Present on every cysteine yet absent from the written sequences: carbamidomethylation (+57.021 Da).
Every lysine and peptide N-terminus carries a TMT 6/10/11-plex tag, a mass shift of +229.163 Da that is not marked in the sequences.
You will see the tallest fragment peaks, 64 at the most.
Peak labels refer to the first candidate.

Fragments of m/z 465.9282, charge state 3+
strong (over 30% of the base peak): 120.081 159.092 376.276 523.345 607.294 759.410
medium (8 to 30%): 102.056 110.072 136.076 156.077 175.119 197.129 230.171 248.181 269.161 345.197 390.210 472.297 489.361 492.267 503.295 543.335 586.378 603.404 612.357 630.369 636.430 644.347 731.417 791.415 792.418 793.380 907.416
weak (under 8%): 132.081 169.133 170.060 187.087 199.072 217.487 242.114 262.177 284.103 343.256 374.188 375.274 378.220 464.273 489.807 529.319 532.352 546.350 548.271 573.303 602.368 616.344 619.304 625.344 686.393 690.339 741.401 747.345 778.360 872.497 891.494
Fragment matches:
- 120.08: imm F
- 159.09: imm W
- 230.17: cleaved tag
- 345.20: b1
- 376.28: y1
- 464.27: a2
- 489.36: y2
- 492.27: b2
- 586.38: y3-17
- 603.40: y3
- 607.29: b3
- 793.38: b4
- 907.42: b5
Leading candidate: DFDWNLK
Chance of being right: 0.99
PTMs: only the fixed ones
Theoretical neutral mass: 1394.7600 Da
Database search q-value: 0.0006
Precursor neutral mass: 1394.763 Da

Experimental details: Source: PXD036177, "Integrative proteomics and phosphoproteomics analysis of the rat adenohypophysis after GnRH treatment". The sample was sourced from Rattus norvegicus. The proteins had been digested by trypsin. Run on Q Exactive HF, fragmented with HCD.